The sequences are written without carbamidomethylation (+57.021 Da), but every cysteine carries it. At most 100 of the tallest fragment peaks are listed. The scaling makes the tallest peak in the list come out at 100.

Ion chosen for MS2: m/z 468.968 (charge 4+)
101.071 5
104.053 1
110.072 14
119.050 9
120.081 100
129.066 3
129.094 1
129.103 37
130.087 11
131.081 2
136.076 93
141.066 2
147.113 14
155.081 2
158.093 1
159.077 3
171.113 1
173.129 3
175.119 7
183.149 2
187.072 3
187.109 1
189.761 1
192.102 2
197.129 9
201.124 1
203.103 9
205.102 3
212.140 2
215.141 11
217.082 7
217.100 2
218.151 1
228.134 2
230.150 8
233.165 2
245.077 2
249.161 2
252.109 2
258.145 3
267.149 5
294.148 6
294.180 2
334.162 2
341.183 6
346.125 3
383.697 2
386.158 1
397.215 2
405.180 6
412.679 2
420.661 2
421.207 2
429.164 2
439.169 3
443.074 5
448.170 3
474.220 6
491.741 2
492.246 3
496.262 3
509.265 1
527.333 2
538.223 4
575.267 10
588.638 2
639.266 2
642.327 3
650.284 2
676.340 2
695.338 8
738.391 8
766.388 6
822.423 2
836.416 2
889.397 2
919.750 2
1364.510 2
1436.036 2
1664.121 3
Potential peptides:
#1 KTHNEGVFSAYTDEM[Oxidation]K - 90%
Modified residues: oxidation on M15 | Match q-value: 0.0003 | Order not fixed by the main ion series: K1-T2, H3-G6, F8-Y11, D13-E14
Fragment ions:
104.05 Imm-M
110.07 Imm-H
120.08 Imm-F
129.10 y1-H2O
130.09 y1-NH3
131.08 internal-SA-CO
136.08 Imm-Y
141.07 internal-SA-H2O
147.11 y1
159.08 internal-SA
187.07 internal-EG
212.14 b2-H2O
217.08 internal-TD
230.15 b2
245.08 internal-DE
252.11 internal-HN
294.15 y2
334.16 b6 2+
346.13 internal-TDE
383.70 b7 2+
405.18 y3-H2O
474.22 y4-CH4SO
491.74 b9-H2O 2+
538.22 y4
575.27 y5-CH4SO
639.27 y5
650.28 b6-NH3
738.39 a7
766.39 b7

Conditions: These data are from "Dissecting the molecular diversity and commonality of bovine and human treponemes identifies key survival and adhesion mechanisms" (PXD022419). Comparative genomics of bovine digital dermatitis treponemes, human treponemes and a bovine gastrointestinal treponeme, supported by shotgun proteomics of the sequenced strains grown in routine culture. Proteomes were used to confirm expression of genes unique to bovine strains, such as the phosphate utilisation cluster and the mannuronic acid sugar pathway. Sample conditions: material: cell pellet. The digesting enzyme was trypsin. Mass spectrometer: Q Exactive.